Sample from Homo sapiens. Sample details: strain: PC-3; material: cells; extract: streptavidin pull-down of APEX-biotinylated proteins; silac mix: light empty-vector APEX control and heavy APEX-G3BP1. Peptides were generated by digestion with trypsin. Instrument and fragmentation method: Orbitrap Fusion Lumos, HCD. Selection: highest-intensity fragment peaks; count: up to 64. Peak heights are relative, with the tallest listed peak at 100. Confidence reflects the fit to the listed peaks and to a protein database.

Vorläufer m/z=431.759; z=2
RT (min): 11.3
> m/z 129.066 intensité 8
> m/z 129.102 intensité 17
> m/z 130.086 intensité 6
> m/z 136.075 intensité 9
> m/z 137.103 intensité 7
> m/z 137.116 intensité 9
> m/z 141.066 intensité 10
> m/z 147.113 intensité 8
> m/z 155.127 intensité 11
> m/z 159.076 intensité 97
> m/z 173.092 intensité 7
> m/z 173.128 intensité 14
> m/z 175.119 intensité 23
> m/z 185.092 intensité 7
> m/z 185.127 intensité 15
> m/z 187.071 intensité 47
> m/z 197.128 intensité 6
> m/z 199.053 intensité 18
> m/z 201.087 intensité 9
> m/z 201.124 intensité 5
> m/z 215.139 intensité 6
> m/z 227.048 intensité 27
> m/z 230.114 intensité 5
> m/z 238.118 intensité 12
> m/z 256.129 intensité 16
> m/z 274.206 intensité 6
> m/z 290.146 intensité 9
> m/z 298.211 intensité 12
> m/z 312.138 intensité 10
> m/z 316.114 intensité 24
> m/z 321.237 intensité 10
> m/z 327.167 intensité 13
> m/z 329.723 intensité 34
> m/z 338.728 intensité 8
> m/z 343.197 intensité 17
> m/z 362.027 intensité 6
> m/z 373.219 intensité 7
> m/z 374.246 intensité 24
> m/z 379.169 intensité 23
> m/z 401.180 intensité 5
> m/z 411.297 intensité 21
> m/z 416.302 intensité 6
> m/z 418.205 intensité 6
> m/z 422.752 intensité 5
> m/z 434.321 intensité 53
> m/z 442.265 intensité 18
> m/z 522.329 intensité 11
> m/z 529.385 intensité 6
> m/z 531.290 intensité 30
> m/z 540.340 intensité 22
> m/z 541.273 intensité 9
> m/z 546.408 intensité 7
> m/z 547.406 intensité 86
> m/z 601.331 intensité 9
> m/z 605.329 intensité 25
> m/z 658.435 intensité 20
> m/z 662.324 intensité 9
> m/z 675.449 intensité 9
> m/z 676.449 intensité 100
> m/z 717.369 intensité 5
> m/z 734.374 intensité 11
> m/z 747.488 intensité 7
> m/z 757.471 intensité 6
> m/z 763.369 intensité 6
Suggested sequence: DAEILR(+10)K(+8)
Confidence: almost certain
Modifications: a heavy SILAC label on R6 and a heavy SILAC label on K7 | Elemental formula: C24[13C]12H65N5[15N]6O12 | Calculated mass: 861.5039 Da | Matched intensity: 52% | From protein: Annexin A7 (ANXA7, P20073) | Organism: Homo sapiens | Precursor neutral mass: 861.503 Da
Assignments: 155.127 (y1 +K(+8)) | 321.237 (y2 +R(+10)) | 434.321 (y3 +L) | 547.406 (y4 +I) | 274.206 (y4 2+) | 676.449 (y5 +E) | 338.728 (y5 2+) | 747.488 (y6 +A) | 374.246 (y6 2+) | 187.071 (b2 +DA) | 316.114 (b3 +E) | 137.116 (y1-H2O) | 658.435 (y5-H2O) | 329.723 (y5-H2O 2+) | 159.076 (a2) | 422.752 (precursor-H2O 2+) | 173.092 (int(AE-CO)) | 201.087 (int(AE)) | 522.329 (int(EILR(+10)))